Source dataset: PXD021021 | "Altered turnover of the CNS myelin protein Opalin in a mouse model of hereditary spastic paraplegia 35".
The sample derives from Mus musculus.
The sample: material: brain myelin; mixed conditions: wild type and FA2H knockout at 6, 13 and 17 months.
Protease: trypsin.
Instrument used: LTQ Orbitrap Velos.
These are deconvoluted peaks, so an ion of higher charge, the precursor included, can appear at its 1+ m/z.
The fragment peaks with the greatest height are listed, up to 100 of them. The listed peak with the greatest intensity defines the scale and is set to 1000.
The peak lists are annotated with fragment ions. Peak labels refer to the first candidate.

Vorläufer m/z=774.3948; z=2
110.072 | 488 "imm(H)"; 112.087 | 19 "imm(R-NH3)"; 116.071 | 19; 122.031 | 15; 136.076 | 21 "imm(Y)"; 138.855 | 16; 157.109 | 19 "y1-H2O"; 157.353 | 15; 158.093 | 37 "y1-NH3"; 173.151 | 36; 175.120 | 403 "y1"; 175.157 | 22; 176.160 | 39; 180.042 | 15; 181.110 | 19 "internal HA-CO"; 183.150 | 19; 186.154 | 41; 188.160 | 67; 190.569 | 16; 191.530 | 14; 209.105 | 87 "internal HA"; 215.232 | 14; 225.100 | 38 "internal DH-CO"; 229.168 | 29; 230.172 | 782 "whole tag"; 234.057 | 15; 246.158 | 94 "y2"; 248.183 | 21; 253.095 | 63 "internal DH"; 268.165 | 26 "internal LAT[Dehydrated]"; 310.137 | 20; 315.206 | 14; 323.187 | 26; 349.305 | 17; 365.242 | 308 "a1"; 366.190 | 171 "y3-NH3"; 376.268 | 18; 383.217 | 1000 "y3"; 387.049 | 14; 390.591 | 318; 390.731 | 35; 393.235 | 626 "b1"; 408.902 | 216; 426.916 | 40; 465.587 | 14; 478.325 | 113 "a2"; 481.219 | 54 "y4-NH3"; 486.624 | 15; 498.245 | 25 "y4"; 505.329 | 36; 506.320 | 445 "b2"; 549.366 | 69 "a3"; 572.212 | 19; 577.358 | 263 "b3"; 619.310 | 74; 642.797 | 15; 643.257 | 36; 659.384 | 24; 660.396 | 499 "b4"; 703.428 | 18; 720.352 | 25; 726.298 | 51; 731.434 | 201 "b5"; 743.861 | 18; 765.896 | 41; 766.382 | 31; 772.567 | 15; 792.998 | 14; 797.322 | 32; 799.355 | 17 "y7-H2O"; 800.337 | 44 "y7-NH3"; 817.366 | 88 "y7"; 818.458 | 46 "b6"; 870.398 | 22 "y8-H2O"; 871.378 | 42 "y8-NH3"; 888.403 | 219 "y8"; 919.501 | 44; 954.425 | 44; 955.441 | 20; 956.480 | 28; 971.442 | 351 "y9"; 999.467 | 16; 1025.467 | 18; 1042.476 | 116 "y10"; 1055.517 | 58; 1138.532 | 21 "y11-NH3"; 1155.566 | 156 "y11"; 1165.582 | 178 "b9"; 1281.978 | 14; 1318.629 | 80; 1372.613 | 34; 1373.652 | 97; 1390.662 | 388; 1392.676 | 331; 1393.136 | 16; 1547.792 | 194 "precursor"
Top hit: [TMT6plex]-YLAT[Dehydrated]ASTMDHAR
Estimated probability: 0.90
PTMs: a TMT 6/10/11-plex tag on the N-terminus and dehydration on T4
Monoisotopic mass: 1546.7765 Da
Error: -0.9 ppm
Explained intensity: 72%
Cleavages seen: 10 of 11
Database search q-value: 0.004
Source protein: Myelin basic protein (Mbp, P04370)
Residues: 146-157
Organism: Mus musculus
Residues whose order the peaks leave open: T7-M8